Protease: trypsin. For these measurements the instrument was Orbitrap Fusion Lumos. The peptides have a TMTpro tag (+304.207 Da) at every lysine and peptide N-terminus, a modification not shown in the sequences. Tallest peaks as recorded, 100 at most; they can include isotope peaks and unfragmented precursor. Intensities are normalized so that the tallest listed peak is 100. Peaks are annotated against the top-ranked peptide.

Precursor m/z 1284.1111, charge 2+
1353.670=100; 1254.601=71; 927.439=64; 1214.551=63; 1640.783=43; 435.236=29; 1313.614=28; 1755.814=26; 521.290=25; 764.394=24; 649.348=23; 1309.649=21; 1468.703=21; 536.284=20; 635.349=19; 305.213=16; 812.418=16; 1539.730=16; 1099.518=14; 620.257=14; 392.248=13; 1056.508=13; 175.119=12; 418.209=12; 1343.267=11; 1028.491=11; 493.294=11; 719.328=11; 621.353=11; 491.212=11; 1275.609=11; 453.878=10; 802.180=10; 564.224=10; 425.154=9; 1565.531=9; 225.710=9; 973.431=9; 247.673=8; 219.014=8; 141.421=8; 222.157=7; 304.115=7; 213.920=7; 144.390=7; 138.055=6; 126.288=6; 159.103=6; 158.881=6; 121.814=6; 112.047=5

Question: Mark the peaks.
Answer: y1 at 175.119 | tag ion at 305.213 | b1 at 392.248 | y3-NH3 at 418.209 | y3 at 435.236 | internal-PTYE at 491.212 | a2 at 493.294 | b2 at 521.290 | y4 at 536.284 | internal-PTYEE at 620.257 | a3 at 621.353 | y5 at 635.349 | b3 at 649.348 | internal-PTYEEV at 719.328 | y6 at 764.394 | b4 at 812.418 | b5 at 927.439 | b6 at 1028.491 | y8 at 1056.508 | b7 at 1099.518 | b8 at 1214.551 | y10 at 1254.601 | prec-NH3^2 at 1275.609 | b9 at 1313.614 | y11 at 1353.670 | y12 at 1468.703 | y13 at 1539.730 | y14 at 1640.783 | y15 at 1755.814

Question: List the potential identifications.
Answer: SEQYDTADVPTYEEVTPYR (confidence 99%)

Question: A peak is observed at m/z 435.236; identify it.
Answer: m/z 435.236 represents y3, namely the last 3 residues (PYR), charge 1+.

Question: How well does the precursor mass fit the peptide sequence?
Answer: The error is +1.6 ppm, given a calculated m/z of 1284.1091.

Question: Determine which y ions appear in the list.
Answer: y1, y3, y4, y5, y6, y8, y10, y11, y12, y13, y14 and y15.